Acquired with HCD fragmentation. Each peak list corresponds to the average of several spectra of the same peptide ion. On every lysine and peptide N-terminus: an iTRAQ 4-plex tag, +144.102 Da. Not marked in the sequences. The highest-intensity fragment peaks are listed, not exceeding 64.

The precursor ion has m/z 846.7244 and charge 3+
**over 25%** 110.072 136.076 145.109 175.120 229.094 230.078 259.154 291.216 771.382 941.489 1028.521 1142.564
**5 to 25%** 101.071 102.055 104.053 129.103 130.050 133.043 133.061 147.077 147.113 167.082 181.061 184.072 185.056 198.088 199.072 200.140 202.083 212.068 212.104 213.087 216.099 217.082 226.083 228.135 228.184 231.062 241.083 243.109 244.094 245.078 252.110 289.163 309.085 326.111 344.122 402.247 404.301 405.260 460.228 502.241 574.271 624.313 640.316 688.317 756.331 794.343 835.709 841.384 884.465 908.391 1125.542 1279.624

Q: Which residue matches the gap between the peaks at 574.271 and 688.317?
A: That is a gap of 114.046, so it matches asparagine (N) (residue mass 114.043).

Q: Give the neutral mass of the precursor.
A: Subtract 1.00728 from the m/z and multiply the result by 3: 2537.151 Da.

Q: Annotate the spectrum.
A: y1+ +R = 175.120, y5+ = 624.313, y6+ +F = 771.382, y7+ +I = 884.465, y8+ +G = 941.489, y9+ +S = 1028.521, y10+ +N = 1142.564, y11+ +H = 1279.624, y11++ = 640.316, b1+ +N = 259.154, b3+ +SN = 460.228, b4+ +N = 574.271, b5+ +N = 688.317, y10-NH3+ = 1125.542, imm(Q) = 101.071, imm(H) = 110.072, whole tag = 145.109

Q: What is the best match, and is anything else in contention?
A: NSNNNNNTNQHNSGIFSNFTR
Reliability: 99%